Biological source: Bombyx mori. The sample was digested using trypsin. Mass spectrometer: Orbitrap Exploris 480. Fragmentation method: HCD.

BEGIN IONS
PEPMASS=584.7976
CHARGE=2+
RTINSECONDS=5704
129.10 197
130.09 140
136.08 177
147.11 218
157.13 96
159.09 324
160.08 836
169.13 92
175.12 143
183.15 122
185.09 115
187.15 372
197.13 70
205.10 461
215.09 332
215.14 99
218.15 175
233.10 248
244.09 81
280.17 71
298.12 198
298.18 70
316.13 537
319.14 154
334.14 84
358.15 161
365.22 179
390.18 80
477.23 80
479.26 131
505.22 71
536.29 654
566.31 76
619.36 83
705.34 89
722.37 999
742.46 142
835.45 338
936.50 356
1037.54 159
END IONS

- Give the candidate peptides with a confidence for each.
  MTTLWGNFAK, very strong

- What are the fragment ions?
  722.37 y6, 536.29 y5, 316.13 b3-H2O, 205.10 a2, 187.15 TL-CO internal, 936.50 y8, 835.45 y7, 215.09 b2-H2O, 159.09 imm W, 233.10 b2, 147.11 y1, 129.10 y1-H2O, 365.22 y3, 218.15 y2, 358.15 WGN internal, 1037.54 y9, 319.14 GNF internal, 130.09 y1-NH3, 479.26 y4, 215.14 TL internal, 705.34 y6-NH3, 334.14 b3, 390.18 GNFA internal, 505.22 WGNF internal, 197.13 TL-H2O internal